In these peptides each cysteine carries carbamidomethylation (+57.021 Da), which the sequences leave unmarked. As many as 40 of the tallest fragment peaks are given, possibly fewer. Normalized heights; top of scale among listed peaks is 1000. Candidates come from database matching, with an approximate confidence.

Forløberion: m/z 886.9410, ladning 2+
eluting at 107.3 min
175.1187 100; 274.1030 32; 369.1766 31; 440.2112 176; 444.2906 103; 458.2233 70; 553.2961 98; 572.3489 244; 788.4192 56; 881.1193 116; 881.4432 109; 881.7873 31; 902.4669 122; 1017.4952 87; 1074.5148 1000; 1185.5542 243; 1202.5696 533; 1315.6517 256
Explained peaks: y11 1074.5148 | y12 1202.5696 | y13 1315.6517 | y6 572.3489 | y12-NH3 1185.5542 | b5-H2O 440.2112 | y9 902.4669 | y4 444.2906 | y1 175.1187 | b6-H2O 553.2961 | y10 1017.4952 | b5 458.2233 | y8 788.4192 | int DGT 274.1030
Best candidate: LADGTLQGDNTDGAGLVR (99%)
Calculated mass: 1771.8701 Da | Precursor mass error: -1.5 ppm | Intensity explained: 92% | Cleavages seen: 9 of 17 | Residues the ladder does not order: L1-T5, T11-D12, G13-A14, G15-V17

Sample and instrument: The sample under study is from Pseudomonas putida KT2440. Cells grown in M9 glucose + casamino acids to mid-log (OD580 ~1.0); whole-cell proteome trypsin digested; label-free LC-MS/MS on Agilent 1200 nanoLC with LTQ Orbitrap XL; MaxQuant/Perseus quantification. Recorded for this sample: strain: PaW85 (KT2440 isogenic); material: whole cells; genotype: wild type; medium: M9 glucose + casamino acids; time: mid-log phase. Digestion was done with trypsin. The data come from LTQ Orbitrap XL.